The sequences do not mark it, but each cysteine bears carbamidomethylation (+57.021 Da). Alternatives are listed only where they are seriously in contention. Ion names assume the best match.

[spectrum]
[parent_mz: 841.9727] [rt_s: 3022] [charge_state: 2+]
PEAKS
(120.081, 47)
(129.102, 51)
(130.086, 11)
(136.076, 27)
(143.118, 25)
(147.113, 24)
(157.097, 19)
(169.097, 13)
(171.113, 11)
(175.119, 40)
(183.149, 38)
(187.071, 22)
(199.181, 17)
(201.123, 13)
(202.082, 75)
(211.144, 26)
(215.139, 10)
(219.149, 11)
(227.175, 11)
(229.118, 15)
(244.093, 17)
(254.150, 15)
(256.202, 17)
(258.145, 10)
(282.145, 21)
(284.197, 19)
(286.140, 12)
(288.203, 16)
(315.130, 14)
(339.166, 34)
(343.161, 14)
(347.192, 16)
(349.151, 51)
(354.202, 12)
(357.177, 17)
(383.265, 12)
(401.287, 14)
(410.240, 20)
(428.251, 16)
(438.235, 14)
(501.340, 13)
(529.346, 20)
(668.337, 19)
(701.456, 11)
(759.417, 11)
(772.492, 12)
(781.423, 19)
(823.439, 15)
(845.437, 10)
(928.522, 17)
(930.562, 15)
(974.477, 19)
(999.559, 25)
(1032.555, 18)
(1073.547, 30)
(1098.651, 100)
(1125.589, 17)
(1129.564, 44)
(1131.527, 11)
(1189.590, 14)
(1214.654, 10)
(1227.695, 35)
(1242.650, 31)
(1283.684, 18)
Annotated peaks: y1 +K = 147.113, y5 = 501.340, y7 +SI = 701.456, y8 +A = 772.492, y10 +SA = 930.562, y12 +PA = 1098.651, y13 +E = 1227.695, b2 +EG = 187.071, b4 +IG = 357.177, y1-H2O = 129.102, y1-NH3 = 130.086, b3-H2O = 282.145, b4-H2O = 339.166, b5-H2O = 438.235, int. GLI = 284.197, int. GVE = 286.140
Plausible peptides:
* EGIGVEPASAASIAGLIK: 95%
* EGIGVEPASAASIAGLLK: 5%
Mods: none
Calculated monoisotopic mass: 1681.9251 Da
Intensity explained: 29%
Order not fixed by the main ion series: E1-G2, I3-G4, P7-A8, S9-A10, S12-I13, A14-I17
Probably mixed in: SNFIPGREVELPIVENAEAIAEK, 3+, precursor 842.45. Ions: b2 = 202.082, y3 = 347.192, b3 = 349.151, y8 = 845.437, y9 = 974.477, y10 = 1073.547, b10 = 1129.564, b11 = 1242.650, y12 = 1283.684

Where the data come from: Sample details: organism: SEM1b microbial consortium (Ruminiclostridium thermocellum, Coprothermobacter proteolyticus, Methanothermobacter thermautotrophicus and others); material: cells from culture; medium: spruce cellulose medium; time: 23 h. Digestion enzyme: trypsin. Mass spectrometer Q Exactive, fragmentation HCD.